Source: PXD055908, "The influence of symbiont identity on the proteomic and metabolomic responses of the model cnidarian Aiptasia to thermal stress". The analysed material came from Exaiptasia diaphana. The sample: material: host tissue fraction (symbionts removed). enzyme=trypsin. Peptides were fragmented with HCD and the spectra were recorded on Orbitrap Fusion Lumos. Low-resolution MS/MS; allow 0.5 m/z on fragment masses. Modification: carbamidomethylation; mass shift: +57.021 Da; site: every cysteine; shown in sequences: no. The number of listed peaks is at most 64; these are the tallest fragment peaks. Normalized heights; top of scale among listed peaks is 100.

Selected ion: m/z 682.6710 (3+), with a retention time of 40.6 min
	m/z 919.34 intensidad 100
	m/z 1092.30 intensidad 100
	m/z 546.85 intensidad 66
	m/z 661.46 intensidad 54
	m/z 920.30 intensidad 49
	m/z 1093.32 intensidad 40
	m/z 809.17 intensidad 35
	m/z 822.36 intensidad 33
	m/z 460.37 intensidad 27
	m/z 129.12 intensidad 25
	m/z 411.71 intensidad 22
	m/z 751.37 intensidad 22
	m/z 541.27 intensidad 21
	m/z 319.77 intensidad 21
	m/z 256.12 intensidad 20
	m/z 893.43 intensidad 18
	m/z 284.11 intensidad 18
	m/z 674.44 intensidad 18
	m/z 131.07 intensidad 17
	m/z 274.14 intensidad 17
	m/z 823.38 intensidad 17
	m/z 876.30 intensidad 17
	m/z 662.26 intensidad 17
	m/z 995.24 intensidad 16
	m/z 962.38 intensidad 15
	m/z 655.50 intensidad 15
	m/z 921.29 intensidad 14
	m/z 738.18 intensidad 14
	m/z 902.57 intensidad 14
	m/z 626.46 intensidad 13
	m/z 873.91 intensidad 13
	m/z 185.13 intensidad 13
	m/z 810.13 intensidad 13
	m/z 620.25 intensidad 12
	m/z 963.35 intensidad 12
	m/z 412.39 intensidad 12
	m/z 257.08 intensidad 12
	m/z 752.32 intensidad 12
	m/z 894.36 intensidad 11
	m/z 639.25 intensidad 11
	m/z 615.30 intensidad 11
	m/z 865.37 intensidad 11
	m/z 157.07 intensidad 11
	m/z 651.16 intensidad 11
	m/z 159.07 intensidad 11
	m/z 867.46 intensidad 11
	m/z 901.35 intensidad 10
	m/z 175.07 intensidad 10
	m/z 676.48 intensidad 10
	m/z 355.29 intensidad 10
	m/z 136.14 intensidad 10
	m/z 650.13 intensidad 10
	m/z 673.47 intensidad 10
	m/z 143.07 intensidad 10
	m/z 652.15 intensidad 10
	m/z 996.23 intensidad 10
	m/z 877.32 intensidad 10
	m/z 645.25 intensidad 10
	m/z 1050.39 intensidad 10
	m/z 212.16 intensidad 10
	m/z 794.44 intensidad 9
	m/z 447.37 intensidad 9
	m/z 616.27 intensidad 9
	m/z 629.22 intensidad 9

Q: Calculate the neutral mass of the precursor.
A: The m/z less the proton mass (1.00728), all multiplied by 3, is 2044.991 Da.

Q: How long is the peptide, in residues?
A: Residue count: 19.

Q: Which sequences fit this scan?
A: VRDGLPLAASM[Oxidation]PSDQETSR
Estimated probability: 99%

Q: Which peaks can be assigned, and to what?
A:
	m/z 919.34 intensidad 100 y8
	m/z 1092.30 intensidad 100 ?
	m/z 546.85 intensidad 66 ?
	m/z 661.46 intensidad 54 ?
	m/z 920.30 intensidad 49 y8 13C
	m/z 1093.32 intensidad 40 ?
	m/z 809.17 intensidad 35 ?
	m/z 822.36 intensidad 33 y7 or b8
	m/z 460.37 intensidad 27 y8²⁺
	m/z 129.12 intensidad 25 ?
	m/z 411.71 intensidad 22 b8²⁺ or y7²⁺
	m/z 751.37 intensidad 22 b7
	m/z 541.27 intensidad 21 b5
	m/z 319.77 intensidad 21 b6²⁺
	m/z 256.12 intensidad 20 b2
	m/z 893.43 intensidad 18 b9
	m/z 284.11 intensidad 18 ?
	m/z 674.44 intensidad 18 ?
	m/z 131.07 intensidad 17 ?
	m/z 274.14 intensidad 17 ?
	m/z 823.38 intensidad 17 ?
	m/z 876.30 intensidad 17 ?
	m/z 662.26 intensidad 17 ?
	m/z 995.24 intensidad 16 ?
	m/z 962.38 intensidad 15 ?
	m/z 655.50 intensidad 15 ?
	m/z 921.29 intensidad 14 ?
	m/z 738.18 intensidad 14 ?
	m/z 902.57 intensidad 14 ?
	m/z 626.46 intensidad 13 ?
	m/z 873.91 intensidad 13 ?
	m/z 185.13 intensidad 13 ?
	m/z 810.13 intensidad 13 ?
	m/z 620.25 intensidad 12 y5
	m/z 963.35 intensidad 12 ?
	m/z 412.39 intensidad 12 ?
	m/z 257.08 intensidad 12 ?
	m/z 752.32 intensidad 12 b7 13C
	m/z 894.36 intensidad 11 b9 13C
	m/z 639.25 intensidad 11 ?
	m/z 615.30 intensidad 11 ?
	m/z 865.37 intensidad 11 ?
	m/z 157.07 intensidad 11 y1-H2O
	m/z 651.16 intensidad 11 ?
	m/z 159.07 intensidad 11 ?
	m/z 867.46 intensidad 11 ?
	m/z 901.35 intensidad 10 y8-H2O
	m/z 175.07 intensidad 10 y1
	m/z 676.48 intensidad 10 ?
	m/z 355.29 intensidad 10 ?
	m/z 136.14 intensidad 10 ?
	m/z 650.13 intensidad 10 ?
	m/z 673.47 intensidad 10 ?
	m/z 143.07 intensidad 10 ?
	m/z 652.15 intensidad 10 ?
	m/z 996.23 intensidad 10 ?
	m/z 877.32 intensidad 10 ?
	m/z 645.25 intensidad 10 ?
	m/z 1050.39 intensidad 10 ?
	m/z 212.16 intensidad 10 ?
	m/z 794.44 intensidad 9 a8
	m/z 447.37 intensidad 9 b9²⁺
	m/z 616.27 intensidad 9 ?
	m/z 629.22 intensidad 9 ?

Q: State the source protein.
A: Vesicle-trafficking protein SEC22b (A0A913XLC9), residues 10 to 28.

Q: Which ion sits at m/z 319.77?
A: The ion b6²⁺ gives the peak at m/z 319.77; it corresponds to the first 6 residues (VRDGLP), charge 2+.

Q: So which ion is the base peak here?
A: The annotation at m/z 919.34 is y8, which stands for the last 8 residues (PSDQETSR), charge 1+.

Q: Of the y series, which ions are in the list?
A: y1, y5 and y8.